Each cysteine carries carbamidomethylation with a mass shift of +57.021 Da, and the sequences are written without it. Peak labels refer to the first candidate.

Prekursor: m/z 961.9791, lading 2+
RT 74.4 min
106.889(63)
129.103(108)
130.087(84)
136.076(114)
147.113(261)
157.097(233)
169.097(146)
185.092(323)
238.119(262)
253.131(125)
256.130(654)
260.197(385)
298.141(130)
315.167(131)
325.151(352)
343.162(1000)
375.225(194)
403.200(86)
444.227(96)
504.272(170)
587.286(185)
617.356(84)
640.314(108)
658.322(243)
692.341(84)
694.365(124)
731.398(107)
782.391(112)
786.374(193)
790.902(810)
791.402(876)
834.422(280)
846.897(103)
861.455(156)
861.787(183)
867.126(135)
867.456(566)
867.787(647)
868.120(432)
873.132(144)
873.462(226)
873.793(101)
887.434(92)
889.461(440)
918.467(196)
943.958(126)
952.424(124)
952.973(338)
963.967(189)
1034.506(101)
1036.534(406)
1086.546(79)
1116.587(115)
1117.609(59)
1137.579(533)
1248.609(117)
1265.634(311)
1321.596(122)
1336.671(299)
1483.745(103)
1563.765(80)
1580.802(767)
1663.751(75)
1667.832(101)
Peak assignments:
343.162	b4
791.402	y14^2 iso1
790.902	y14^2
1580.802	y14
256.130	b3
1137.579	y10
889.461	y8
1036.534	y9
260.197	y2
325.151	b4-H2O
952.973	precursor-H2O^2
185.092	b2
1265.634	y11
1336.671	y12
834.422	y15^2
238.119	b3-H2O
147.113	y1
658.322	b7
157.097	a2
918.467	y17^2
375.225	y3
786.374	b8
587.286	b6
504.272	y4
169.097	PA internal
315.167	a4
1248.609	y11-NH3
782.391	y14-NH3^2
640.314	b7-H2O
129.103	y1-H2O
731.398	y6
1483.745	y13
1667.832	y15
1034.506	b10
444.227	PFAQ internal
887.434	b9
403.200	ASPF internal
692.341	PFAQTF internal
130.087	y1-NH3
617.356	y5
1563.765	y14-NH3
1663.751	b16
Plausible peptides:
  SPASPFAQTFGTNLEDIK (confident, 99%)
Molecular formula: C86H131N21O29
Precursor error: +0.8 ppm
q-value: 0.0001
Neutral mass: 1921.944 Da

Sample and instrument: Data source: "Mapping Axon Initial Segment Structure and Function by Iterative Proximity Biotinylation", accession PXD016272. Organism(s): Rattus norvegicus. Sample details: strain: Sprague-Dawley; material: primary hippocampal neurons; extract: streptavidin pull-down of biotinylated proteins. Peptides were generated by digestion with trypsin. Precursors were fragmented using HCD.